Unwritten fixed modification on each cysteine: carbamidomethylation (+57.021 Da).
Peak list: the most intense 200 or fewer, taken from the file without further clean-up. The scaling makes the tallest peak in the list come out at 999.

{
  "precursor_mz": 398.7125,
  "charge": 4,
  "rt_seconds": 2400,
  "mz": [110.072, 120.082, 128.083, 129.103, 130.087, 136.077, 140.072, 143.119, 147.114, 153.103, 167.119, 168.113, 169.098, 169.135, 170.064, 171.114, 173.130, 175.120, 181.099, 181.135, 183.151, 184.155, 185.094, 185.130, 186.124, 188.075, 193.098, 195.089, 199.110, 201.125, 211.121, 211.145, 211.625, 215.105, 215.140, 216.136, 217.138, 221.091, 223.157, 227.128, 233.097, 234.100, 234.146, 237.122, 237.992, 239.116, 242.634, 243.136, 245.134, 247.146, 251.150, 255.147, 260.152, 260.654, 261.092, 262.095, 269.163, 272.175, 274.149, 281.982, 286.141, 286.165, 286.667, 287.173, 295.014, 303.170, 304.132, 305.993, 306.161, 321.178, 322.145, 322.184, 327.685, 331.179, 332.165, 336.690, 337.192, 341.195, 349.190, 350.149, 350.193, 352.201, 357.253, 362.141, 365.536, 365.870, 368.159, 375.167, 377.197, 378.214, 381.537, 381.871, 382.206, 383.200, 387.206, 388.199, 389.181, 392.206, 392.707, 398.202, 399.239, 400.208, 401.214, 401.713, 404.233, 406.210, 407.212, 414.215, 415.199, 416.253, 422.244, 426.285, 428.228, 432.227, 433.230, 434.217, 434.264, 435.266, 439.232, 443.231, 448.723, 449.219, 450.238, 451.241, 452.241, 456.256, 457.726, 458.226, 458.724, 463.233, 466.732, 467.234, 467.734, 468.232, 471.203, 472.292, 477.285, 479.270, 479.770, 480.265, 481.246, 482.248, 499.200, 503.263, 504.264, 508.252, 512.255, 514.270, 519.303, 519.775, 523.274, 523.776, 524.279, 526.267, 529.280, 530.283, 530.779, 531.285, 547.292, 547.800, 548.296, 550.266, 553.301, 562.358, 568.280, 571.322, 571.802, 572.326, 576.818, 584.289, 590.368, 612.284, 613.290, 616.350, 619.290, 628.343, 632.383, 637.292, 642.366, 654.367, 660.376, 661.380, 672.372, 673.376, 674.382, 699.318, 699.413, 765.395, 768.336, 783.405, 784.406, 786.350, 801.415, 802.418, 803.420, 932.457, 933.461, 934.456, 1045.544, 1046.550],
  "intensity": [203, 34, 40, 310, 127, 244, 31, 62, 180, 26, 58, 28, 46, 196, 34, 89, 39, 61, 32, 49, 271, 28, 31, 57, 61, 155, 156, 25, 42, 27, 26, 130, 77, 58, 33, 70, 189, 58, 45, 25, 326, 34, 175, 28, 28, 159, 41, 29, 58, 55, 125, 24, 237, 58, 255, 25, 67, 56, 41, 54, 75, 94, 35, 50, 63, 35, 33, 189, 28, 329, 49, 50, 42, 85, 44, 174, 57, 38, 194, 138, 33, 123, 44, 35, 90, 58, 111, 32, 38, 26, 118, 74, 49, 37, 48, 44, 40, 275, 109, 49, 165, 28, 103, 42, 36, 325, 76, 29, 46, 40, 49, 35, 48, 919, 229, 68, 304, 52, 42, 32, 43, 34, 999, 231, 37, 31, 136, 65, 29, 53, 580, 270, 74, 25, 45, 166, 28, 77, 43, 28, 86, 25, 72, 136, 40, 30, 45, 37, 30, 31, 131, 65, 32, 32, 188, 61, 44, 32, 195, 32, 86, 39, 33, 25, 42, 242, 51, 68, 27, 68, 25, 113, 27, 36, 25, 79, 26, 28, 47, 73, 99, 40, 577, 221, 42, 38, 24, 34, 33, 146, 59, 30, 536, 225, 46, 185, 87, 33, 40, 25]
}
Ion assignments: 147.114 -> y1 +K | 234.146 -> y2 +S | 321.178 -> y3 +S | 434.264 -> y4 +L | 571.322 -> y5 +H | 286.165 -> y5^2 | 672.372 -> y6 +T | 336.690 -> y6^2 | 801.415 -> y7 +E | 401.214 -> y7^2 | 932.457 -> y8 +M | 466.732 -> y8^2 | 1045.544 -> y9 +L | 523.274 -> y9^2 | 571.802 -> y10^2 +P | 381.537 -> y10^3 | 186.124 -> b2 +KG | 349.190 -> b3 +Y | 450.238 -> b4 +T | 547.292 -> b5 +P | 274.149 -> b5^2 | 660.376 -> b6 +L | 129.103 -> y1-H2O | 130.087 -> y1-NH3 | 216.136 -> y2-H2O | 303.170 -> y3-H2O | 416.253 -> y4-H2O | 654.367 -> y6-H2O | 327.685 -> y6-H2O^2 | 783.405 -> y7-H2O | 392.206 -> y7-H2O^2 | 457.726 -> y8-H2O^2 | 514.270 -> y9-H2O^2 | 168.113 -> b2-H2O | 169.098 -> b2-NH3 | 331.179 -> b3-H2O | 332.165 -> b3-NH3 | 432.227 -> b4-H2O | 529.280 -> b5-H2O | 642.366 -> b6-H2O | 387.206 -> b7-H2O^2 | 422.244 -> a4 | 632.383 -> a6 | 171.114 -> internal TP-CO | 173.130 -> internal LS-CO | 181.099 -> internal TP-H2O | 183.151 -> internal PL-CO | 193.098 -> internal GY-CO | 199.110 -> internal TP | 201.125 -> internal LS | 211.121 -> internal TH-CO | 211.145 -> internal PL | 217.138 -> internal LM-CO | 221.091 -> internal GY | 223.157 -> internal HL-CO | 233.097 -> internal ME-CO | 239.116 -> internal TH | 245.134 -> internal LM | 251.150 -> internal HL | 261.092 -> internal ME | 350.149 -> internal ETH-H2O | 352.201 -> internal THL | 362.141 -> internal MET | 368.159 -> internal ETH | 439.232 -> internal THLS | 481.246 -> internal ETHL | 499.200 -> internal METH | 110.072 -> immonium H | 136.077 -> immonium Y | 184.155 -> internal PL-CO+i | 234.100 -> internal ME-CO+i | 262.095 -> internal ME+i | 286.667 -> y5^2+i | 322.184 -> y3+i | 337.192 -> y6^2+i | 350.193 -> b3+i | 381.871 -> y10^3+i | 382.206 -> y10^3+2i | 392.707 -> y7-H2O^2+i | 401.713 -> y7^2+i | 433.230 -> b4-H2O+i | 435.266 -> y4+i | 451.241 -> b4+i | 452.241 -> b4+2i | 458.226 -> y8-H2O^2+i | 458.724 -> y8-H2O^2+2i | 467.234 -> y8^2+i | 467.734 -> y8^2+2i | 468.232 -> y8^2+3i | 482.248 -> internal ETHL+i | 523.776 -> y9^2+i | 524.279 -> y9^2+2i | 530.283 -> b5-H2O+i | 531.285 -> b5-H2O+2i | 548.296 -> b5+i | 572.326 -> y5+i | 661.380 -> b6+i | 673.376 -> y6+i | 674.382 -> y6+2i | 784.406 -> y7-H2O+i | 802.418 -> y7+i | 803.420 -> y7+2i | 933.461 -> y8+i | 934.456 -> y8+2i | 1046.550 -> y9+i
Putative peptide: KGYTPLMETHLSSK (0.99)
Modified residues: none
Formula: C70H114N18O22S
Monoisotopic mass: 1590.8076 Da
Bonds covered: 12 of 13
Protein match: L-dopachrome tautomerase (DCT, P40126)
Neutral mass: 1590.821 Da

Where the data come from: The sample was taken from Homo sapiens. The protease here was trypsin. Peptides were fragmented with HCD.